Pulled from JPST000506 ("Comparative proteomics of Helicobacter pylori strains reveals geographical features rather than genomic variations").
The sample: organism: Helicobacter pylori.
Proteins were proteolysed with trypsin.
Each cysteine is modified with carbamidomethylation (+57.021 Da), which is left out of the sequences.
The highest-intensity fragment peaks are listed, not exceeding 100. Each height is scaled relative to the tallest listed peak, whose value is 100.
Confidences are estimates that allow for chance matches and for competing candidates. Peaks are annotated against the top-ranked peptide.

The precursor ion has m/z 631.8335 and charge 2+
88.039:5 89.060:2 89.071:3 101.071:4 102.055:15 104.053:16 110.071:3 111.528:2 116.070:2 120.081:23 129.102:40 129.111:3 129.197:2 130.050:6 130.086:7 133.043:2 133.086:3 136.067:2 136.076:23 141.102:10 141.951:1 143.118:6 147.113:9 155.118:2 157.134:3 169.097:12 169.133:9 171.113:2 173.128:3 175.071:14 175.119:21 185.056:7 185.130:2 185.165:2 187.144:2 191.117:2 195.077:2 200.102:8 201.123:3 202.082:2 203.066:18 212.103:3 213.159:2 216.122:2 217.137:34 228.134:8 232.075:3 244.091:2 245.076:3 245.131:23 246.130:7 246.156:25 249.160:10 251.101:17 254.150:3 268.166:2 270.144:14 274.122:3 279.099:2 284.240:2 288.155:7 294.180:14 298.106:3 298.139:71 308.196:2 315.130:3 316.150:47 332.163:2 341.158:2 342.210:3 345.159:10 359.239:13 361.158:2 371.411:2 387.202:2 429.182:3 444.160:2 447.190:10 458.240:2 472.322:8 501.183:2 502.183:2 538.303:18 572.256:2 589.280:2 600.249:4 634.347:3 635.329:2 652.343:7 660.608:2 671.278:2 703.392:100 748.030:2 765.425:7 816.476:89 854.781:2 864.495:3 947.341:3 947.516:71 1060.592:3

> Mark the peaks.
88.039  a1
104.053  M immonium
133.043  C(cam) immonium
157.134  LA-CO internal
173.128  SI-CO internal
175.071  a2
175.119  y1
185.056  b2-H2O
185.130  LA internal
201.123  SI internal
203.066  b2
217.137  IM-CO internal
232.075  AC internal
245.131  IM internal
246.156  y2
274.122  CI internal
288.155  a3
298.139  b3-H2O
316.150  b3
332.163  SIM internal
342.210  y3-NH3
345.159  LAC internal
359.239  y3
429.182  b4-H2O
447.190  b4
458.240  LACI internal
472.322  y4
703.392  y6
816.476  y7
947.516  y8
1060.592  y9

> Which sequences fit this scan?
DSIMLACILAR (99%)

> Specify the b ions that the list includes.
b2, b3 and b4.

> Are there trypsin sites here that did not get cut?
No, none.

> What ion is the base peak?
m/z 703.392 is y6: the last 6 residues (ACILAR), charge 1+.

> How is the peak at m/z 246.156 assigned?
m/z 246.156: y2, the last 2 residues (AR), charge 1+.